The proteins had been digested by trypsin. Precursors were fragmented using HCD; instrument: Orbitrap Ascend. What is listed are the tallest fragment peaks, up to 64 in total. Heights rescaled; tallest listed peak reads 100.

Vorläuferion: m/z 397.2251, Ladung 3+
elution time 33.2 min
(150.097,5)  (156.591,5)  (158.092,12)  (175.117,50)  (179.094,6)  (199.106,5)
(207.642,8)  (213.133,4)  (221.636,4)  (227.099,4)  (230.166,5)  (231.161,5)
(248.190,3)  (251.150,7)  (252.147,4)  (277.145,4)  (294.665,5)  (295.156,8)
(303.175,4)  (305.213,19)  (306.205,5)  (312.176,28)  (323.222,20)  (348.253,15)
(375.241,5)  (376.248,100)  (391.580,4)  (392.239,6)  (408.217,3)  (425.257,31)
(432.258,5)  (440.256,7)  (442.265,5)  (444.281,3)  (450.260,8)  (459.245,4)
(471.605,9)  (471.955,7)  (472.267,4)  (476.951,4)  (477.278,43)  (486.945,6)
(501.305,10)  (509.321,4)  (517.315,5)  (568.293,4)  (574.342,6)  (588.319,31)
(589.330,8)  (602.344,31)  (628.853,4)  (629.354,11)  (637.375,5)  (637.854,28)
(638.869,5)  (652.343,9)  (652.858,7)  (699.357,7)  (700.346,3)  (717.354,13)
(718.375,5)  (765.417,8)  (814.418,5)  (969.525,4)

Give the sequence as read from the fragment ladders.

The neutral mass of the precursor (m/z 397.2251, 3+) is 1188.653 Da.

y ladder from the C-terminus, baseline water + proton = 19.018:
y1 175.117: +156.099 = R
y2 312.176: +137.059 = H
y3 425.257: +113.081 = L/I
y4 588.319: +163.062 = Y
y5 717.354: +129.035 = E
y6 814.418: +97.064 = P
The gap from the last y ion to the whole peptide (MH+) is 375.24, which corresponds to A with the terminal +304.21

b ladder from the N-terminus, baseline proton = 1.007:
b1 376.248: +375.241 = A with the terminal +304.21
b3 602.344: +226.096 = a gap that could be E + P
b4 765.417: +163.073 = Y
Delta mass, final b ion to full peptide (MH+ minus water): 406.23 = a gap of unknown composition

[TMTpro]-APEYLHR matches; calculated mass 1188.658 Da. Caveat: nothing in these steps tells L from I.

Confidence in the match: very high
Assignments: 376.248 b1, 175.117 y1, 588.319 y4, 425.257 y3, 602.344 b3, 312.176 y2, 305.213 intact tag, 348.253 a1, 717.354 y5, 158.092 y1-NH3, 765.417 b4, 251.150 internal LH, 699.357 y5-H2O, 574.342 a3, 814.418 y6, 294.665 y4²⁺, 199.106 internal PE-CO, 156.591 y2²⁺, 227.099 internal PE, 213.133 y3²⁺, 700.346 y5-NH3